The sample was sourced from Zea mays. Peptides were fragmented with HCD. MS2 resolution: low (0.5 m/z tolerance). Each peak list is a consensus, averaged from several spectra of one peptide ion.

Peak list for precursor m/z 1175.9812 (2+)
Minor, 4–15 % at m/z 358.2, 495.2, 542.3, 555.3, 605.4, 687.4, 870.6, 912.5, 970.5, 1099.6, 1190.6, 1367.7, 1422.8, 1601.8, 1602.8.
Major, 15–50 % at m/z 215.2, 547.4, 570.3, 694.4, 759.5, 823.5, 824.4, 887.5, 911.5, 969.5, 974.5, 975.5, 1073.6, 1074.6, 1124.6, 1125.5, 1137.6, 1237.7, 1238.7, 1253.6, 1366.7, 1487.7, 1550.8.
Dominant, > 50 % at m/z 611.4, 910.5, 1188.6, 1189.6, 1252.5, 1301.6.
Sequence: DVDQNNDGQIDYSEFAAM[Oxidation]M[Oxidation]R, probability 0.90
Modifications: oxidation on M18 and oxidation on M19
Molecular formula: C95H143N27O39S2
Explained intensity: 33%
Bond coverage: 7 of 19
Peak assignments: 215.2 b2 | 555.3 b5-NH3 | 611.4 y5 | 887.5 y7 | 969.5 b9-NH3 | 970.5 b9-NH3 M+1 | 974.5 y8 | 975.5 y8 M+1 | 1099.6 b10 | 1137.6 y9 | 1252.5 y10 | 1253.6 y10 M+1 | 1550.8 y13